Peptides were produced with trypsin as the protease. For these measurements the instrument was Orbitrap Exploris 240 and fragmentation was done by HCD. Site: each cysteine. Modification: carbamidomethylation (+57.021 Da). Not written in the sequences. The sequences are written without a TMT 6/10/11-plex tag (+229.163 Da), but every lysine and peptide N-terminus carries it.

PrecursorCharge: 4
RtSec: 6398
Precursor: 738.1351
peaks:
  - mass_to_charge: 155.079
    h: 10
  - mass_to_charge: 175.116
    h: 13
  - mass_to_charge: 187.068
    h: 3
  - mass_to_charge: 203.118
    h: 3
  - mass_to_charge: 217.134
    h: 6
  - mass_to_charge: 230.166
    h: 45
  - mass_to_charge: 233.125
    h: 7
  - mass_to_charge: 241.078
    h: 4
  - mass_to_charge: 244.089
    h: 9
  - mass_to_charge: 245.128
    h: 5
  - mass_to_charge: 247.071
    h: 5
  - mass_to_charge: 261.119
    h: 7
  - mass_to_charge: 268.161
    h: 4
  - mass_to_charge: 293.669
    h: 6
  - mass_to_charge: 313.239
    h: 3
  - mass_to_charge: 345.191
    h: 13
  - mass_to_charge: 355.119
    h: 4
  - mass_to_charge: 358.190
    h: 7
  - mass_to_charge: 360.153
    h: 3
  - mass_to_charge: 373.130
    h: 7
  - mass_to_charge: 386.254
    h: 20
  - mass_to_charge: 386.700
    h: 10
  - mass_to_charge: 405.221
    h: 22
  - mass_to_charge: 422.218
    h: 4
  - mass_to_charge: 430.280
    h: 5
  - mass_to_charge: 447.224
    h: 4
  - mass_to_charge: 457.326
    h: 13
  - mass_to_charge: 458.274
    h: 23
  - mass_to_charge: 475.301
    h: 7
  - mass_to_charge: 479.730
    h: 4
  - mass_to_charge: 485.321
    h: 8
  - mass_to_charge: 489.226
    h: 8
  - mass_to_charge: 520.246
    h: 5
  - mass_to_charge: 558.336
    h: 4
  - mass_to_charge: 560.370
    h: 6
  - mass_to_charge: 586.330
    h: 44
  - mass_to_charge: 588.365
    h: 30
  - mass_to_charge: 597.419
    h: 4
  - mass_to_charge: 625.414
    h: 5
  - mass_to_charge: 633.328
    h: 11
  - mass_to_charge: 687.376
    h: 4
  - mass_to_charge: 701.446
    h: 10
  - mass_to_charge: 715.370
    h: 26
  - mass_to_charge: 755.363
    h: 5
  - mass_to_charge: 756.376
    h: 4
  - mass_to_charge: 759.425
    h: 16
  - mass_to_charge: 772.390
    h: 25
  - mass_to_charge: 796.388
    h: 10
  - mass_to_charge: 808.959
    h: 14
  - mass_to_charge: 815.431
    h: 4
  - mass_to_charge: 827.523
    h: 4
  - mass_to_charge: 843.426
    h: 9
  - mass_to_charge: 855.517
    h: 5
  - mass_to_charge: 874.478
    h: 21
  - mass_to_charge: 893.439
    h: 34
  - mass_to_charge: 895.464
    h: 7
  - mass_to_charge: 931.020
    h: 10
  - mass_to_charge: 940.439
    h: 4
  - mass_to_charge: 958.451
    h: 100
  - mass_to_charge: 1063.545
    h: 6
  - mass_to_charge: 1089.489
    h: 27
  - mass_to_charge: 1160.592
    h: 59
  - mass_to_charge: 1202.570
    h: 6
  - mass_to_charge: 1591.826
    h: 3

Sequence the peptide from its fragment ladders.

Precursor m/z 738.1351, charge 4+, neutral mass 2948.511 Da.

Reading from the C-terminal end, the y series starts at water plus a proton (19.018):
y1 175.116: +156.098 = R
y3 405.221: +230.105 = a mass that would fit E + T, or M + V
y4 520.246: +115.025 = D
y5 633.328: +113.082 = L/I
y6 796.388: +163.060 = Y
y7 893.439: +97.051 = P
y9 1063.545: +170.106 = a mass that would fit A + V, or G + L/I
y10 1160.592: +97.047 = P
From the last y ion up to MH+: 1788.93 = a gap that this step does not resolve

b ladder, read from the N-terminal end, beginning with a proton (1.007):
b1 345.191: +344.184 = D with the terminal +229.16
b2 458.274: +113.083 = L/I
b3 586.330: +128.056 = Q
b4 715.370: +129.040 = E
b5 772.390: +57.020 = G
b6 843.426: +71.036 = A
b7 958.451: +115.025 = D
b8 1089.489: +131.038 = M
b9 1202.570: +113.081 = L/I

b 1202.570 plus y 1160.592 differs from the neutral mass plus two protons by 587.36 = a gap that this step does not resolve

Partial sequence: DLQEGADML[gap 587.36]P[gap 170.106]PYLD[gap 230.105]R. Any L could be I.

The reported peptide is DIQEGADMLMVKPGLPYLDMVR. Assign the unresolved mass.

Gap 587.36 -> MVK(+229.16) (587.367)
Gap 170.106 -> GL (170.106)
Gap 230.105 -> MV (230.109)
Total: 2948.558 Da calculated, 2948.511 Da from the precursor.

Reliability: almost certain
Assigned peaks:
155.08	internal-PG
175.12	y1
187.07	internal-EG
217.13	internal-ML-CO
230.17	whole tag
233.13	internal-PY-CO
244.09	internal-GAD
245.13	internal-ML
247.07	internal-DM
261.12	internal-PY
268.16	internal-PGL
345.19	b1
360.15	internal-DML
373.13	internal-EGAD
405.22	y3
430.28	a2
447.22	y7^2
457.33	internal-VK
458.27	b2
489.23	internal-PYLD
520.25	y4
558.34	a3
586.33	b3
588.37	internal-MVK
625.41	internal-KPGL
633.33	y5
687.38	a4
701.45	internal-LMVK
715.37	b4
755.36	b5-NH3
759.43	y11^2
772.39	b5
796.39	y6
808.96	y12^2
815.43	a6
843.43	b6
874.48	y13^2
893.44	y7
895.46	b12^2
931.02	y14^2
940.44	b7-H2O
958.45	b7
1063.55	y9
1089.49	b8
1160.59	y10
1202.57	b9